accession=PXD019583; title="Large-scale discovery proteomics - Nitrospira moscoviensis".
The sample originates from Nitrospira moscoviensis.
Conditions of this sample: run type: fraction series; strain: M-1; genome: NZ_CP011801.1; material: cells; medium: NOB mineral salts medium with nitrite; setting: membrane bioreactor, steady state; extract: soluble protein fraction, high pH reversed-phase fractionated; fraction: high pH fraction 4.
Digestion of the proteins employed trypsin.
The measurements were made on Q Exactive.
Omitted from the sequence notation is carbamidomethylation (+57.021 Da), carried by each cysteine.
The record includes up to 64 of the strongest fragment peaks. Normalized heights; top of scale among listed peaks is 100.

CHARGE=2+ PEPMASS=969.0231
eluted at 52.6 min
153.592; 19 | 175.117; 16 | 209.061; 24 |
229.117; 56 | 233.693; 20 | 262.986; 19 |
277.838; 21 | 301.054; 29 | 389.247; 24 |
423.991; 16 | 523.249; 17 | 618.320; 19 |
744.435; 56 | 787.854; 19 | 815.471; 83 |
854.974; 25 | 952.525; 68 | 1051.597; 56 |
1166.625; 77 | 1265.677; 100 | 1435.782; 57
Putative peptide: VETTAGIVDVHAGQAVITR (confidence 0.99)
Mods: none | Chemical formula: C83H141N25O28 | Calculated monoisotopic mass: 1936.0378 Da | Explained intensity: 75% | Cleavages seen: 10 of 18 | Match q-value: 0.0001 | Organism: Nitrospira moscoviensis
Interpreted peaks:
mz,ion
175.117,y1
229.117,b2
389.247,y3
744.435,y7
815.471,y8
854.974,y17^2+
952.525,y9
1051.597,y10
1166.625,y11
1265.677,y12
1435.782,y14